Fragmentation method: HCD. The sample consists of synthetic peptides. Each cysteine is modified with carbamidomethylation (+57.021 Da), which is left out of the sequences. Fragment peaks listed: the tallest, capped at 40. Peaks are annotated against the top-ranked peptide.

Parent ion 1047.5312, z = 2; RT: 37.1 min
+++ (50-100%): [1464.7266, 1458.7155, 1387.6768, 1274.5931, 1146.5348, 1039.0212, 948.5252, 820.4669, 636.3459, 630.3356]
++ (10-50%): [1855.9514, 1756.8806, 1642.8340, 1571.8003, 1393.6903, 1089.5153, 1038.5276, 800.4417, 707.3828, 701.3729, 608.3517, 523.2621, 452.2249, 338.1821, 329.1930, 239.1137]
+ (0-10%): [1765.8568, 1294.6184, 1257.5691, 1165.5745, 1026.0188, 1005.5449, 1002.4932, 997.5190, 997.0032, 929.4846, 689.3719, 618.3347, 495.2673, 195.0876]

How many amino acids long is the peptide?
The peptide is 20 residues long.

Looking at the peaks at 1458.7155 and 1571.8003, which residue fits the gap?
The gap equals 113.0848 and corresponds to leucine or isoleucine (L/I), which has a residue mass of 113.0841.

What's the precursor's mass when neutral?
Taking the proton mass 1.00728 off the m/z and then multiplying by 2 gives 2093.048 Da.

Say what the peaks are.
- 329.1930: y3
- 630.3356: y6
- 701.3729: y7
- 800.4417: y8
- 929.4846: y9
- 1089.5153: y10
- 1146.5348: y11
- 1274.5931: y12
- 1387.6768: y13
- 1458.7155: y14
- 1571.8003: y15
- 1642.8340: y16
- 1756.8806: y17
- 1855.9514: y18
- 997.0032: y19(2+)
- 239.1137: b2
- 338.1821: b3
- 452.2249: b4
- 523.2621: b5
- 636.3459: b6
- 707.3828: b7
- 820.4669: b8
- 948.5252: b9
- 1005.5449: b10
- 1165.5745: b11
- 1294.6184: b12
- 1393.6903: b13
- 1464.7266: b14
- 1765.8568: b17
- 1257.5691: y12-NH3
- 618.3347: b6-H2O
- 689.3719: b7-H2O
- 495.2673: a5
- 608.3517: a6
- 1038.5276: p-H2O(2+)
- 1039.0212: p-NH3(2+)

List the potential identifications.
THVNAIALQGCEVAPGFGPR
Estimated probability: 99%

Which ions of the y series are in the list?
y3, y6, y7, y8, y9, y10, y11, y12, y13, y14, y15, y16, y17, y18 and y19.

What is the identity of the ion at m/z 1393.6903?
For m/z 1393.6903, the assignment is b13: the first 13 residues (THVNAIALQGCEV), charge 1+.

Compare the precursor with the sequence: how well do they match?
The deviation from the calculated m/z of 1047.5311 is +0.1 ppm.

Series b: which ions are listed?
b2, b3, b4, b5, b6, b7, b8, b9, b10, b11, b12, b13, b14 and b17.